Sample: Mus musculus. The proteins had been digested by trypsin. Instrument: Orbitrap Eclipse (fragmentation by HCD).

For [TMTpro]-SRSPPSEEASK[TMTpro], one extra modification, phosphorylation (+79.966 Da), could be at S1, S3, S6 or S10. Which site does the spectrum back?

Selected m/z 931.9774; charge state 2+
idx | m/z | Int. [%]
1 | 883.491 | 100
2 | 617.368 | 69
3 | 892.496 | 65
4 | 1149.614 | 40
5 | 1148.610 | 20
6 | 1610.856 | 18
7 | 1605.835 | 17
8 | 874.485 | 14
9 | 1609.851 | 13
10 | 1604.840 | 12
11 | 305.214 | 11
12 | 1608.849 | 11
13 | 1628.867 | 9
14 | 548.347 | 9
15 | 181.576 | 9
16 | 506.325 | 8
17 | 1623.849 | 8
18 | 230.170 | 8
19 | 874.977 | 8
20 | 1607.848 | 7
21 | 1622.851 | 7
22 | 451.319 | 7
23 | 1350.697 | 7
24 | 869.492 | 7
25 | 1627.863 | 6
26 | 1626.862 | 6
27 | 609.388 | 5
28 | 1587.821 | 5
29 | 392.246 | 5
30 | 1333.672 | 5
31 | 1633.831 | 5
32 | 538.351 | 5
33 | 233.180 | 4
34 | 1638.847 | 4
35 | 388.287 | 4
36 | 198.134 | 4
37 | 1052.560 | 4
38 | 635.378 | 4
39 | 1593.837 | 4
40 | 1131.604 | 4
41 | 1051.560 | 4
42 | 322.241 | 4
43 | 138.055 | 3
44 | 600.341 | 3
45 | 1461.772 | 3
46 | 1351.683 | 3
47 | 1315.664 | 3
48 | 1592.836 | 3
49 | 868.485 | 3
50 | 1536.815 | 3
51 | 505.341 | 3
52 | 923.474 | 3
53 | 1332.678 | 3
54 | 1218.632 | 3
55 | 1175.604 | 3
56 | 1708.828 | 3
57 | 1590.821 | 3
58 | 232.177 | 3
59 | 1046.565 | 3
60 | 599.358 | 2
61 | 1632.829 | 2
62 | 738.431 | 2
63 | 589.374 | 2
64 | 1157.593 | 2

Judged by b_1 at 392.246 and b_2 at 548.347, the fit is to S3 and not to S1. Ion evidence (y_7 at 1051.560 and y_8 at 1148.610) fits S3, not S6. Supporting ion data: y_2 at 538.351, y_3 at 609.388 and y_8 at 1148.610. Fit: S3, not S10. The site turns out to be S3: [TMTpro]-SRS[Phospho]PPSEEASK[TMTpro].

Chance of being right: 0.99
Peaks accounted for: b_3-H3PO4 (617.368) | y_8 (1148.610) | whole tag (305.214) | b_2 (548.347) | y_1 (451.319) | y_3 (609.388) | b_1 (392.246) | y_2 (538.351) | y_7 isotope (1052.560) | y_7 (1051.560) | y_4 (738.431)